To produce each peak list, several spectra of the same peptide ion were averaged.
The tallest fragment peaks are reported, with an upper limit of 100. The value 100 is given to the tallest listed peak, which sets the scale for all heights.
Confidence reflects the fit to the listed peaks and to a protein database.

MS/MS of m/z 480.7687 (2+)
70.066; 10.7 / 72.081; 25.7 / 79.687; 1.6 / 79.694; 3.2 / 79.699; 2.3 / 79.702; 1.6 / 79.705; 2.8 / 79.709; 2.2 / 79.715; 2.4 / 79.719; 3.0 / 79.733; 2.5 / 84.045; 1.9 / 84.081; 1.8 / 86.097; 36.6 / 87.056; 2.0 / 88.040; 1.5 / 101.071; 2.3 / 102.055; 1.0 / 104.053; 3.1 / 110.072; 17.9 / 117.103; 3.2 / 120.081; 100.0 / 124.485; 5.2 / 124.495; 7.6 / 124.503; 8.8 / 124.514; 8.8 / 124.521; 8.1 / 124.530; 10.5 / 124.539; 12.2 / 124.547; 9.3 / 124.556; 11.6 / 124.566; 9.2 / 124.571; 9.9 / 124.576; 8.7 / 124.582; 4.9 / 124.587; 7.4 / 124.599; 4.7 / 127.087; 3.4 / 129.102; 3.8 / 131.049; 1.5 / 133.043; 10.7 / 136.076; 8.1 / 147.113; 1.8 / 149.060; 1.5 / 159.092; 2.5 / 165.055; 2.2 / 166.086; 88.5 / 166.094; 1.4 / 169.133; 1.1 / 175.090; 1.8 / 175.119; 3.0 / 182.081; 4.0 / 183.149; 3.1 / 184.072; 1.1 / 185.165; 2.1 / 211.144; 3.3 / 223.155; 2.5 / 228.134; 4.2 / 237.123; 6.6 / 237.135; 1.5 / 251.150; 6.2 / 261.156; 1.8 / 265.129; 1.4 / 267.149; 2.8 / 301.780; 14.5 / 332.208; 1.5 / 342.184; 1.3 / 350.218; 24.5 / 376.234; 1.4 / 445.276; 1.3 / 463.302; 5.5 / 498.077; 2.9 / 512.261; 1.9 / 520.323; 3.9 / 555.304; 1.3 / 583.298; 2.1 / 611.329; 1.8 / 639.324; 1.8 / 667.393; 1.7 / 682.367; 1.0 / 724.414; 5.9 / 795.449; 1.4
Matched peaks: y1 +F = 166.086; y2 +A = 237.123; b3 +IVH = 350.218; b4 +L = 463.302; b5 +G = 520.323; b6 +F = 667.393; b7 +G = 724.414; b8 +A = 795.449; b3-18 = 332.208; a2 = 185.165; internal-HL-28 = 223.155; internal-VH = 237.135; internal-HL = 251.150; imm. V = 72.081; imm. L/I = 86.097; imm. H = 110.072; imm. F = 120.081
Peptide: IVHLGFGAF
Confidence in the match: 99%
Modifications: none
Theoretical neutral mass: 959.5229 Da
Cleavages seen: 6 of 8
From protein: Uncharacterized oxidoreductase YdfI (ydfI, P77260)
Position in protein: 24-32
Organism: Escherichia coli
Order not fixed by the main ion series: I1-H3

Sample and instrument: Source organism: Escherichia coli. Fragmentation: HCD.